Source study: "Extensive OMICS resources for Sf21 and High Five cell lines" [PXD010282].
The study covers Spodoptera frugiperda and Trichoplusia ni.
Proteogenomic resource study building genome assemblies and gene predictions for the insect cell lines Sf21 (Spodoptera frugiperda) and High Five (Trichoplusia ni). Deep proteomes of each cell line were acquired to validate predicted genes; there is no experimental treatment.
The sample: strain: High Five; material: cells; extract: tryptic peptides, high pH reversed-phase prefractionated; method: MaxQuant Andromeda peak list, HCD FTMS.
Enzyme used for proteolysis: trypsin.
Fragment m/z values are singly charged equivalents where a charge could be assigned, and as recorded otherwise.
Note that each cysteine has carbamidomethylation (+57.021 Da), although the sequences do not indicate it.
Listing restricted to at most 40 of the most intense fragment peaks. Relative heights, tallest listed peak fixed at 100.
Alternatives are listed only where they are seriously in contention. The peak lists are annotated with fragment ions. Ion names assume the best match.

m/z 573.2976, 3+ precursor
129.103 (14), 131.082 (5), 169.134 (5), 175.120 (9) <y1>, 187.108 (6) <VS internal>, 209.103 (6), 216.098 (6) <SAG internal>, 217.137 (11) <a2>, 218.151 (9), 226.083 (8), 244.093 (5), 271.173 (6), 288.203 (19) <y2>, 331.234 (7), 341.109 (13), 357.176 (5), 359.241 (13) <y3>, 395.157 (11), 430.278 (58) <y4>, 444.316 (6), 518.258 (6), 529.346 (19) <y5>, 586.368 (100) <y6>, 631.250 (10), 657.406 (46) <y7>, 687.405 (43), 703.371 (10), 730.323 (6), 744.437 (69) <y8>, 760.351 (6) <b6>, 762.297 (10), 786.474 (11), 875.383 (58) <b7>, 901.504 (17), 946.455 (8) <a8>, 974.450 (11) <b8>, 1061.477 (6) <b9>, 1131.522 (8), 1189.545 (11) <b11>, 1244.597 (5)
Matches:
#1 IMKEEEDVSAGVAAIR | 99%
Elemental formula: C72H124N20O26S; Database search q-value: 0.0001; Protein match: Translation initiation factor eIF2B subunit alpha (LOC113492631, A0A7E5VCI0); Position in protein: 13-28; Neutral mass: 1716.871 Da; Order not shown by the fragments: I1-E6